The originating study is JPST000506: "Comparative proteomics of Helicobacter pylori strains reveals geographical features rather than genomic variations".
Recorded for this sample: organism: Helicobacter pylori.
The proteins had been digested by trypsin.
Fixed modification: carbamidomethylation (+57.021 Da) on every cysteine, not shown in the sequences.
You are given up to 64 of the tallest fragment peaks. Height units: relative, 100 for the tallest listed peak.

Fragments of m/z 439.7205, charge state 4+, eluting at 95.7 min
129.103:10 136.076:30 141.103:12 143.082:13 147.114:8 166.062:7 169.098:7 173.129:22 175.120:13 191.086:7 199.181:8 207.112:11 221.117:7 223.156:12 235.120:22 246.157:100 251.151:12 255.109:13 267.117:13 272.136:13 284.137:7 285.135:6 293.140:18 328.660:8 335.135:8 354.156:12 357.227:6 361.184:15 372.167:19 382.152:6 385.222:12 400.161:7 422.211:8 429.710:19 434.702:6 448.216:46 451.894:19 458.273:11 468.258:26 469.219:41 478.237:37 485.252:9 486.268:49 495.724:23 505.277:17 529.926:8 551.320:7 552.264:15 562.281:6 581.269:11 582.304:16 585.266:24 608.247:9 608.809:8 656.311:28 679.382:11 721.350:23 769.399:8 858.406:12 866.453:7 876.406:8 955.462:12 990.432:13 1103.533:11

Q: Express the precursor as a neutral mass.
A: 1754.853 Da = 4 × (m/z − 1.00728).

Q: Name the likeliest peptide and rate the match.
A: APSFHIINGYAHSN[Deamidated]AR
Confidence: 99%

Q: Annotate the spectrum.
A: Y immonium (136.076); a2 (141.103); b2 (169.098); y1 (175.120); int(HI-CO) (223.156); y2 (246.157); int(HI) (251.151); y5-H2O^2 (284.137); int(FH) (285.135); y5^2 (293.140); y6^2 (328.660); int(NGY) (335.135); int(SFH-H2O) (354.156); y3 (361.184); int(SFH) (372.167); y4 (448.216); y12^3 (451.894); int(PSFH) (469.219); int(SFHI) (485.252); y9^2 (495.724); y14^3 (529.926); y10^2 (552.264); y15^3 (562.281); int(PSFHI) (582.304); y11^2 (608.809); y6 (656.311); y8 (876.406); y9 (990.432); y10 (1103.533)

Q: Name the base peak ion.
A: The peak at m/z 246.157 is assigned to y2, which represents the last 2 residues (AR), charge 1+.

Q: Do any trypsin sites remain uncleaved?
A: No site was missed.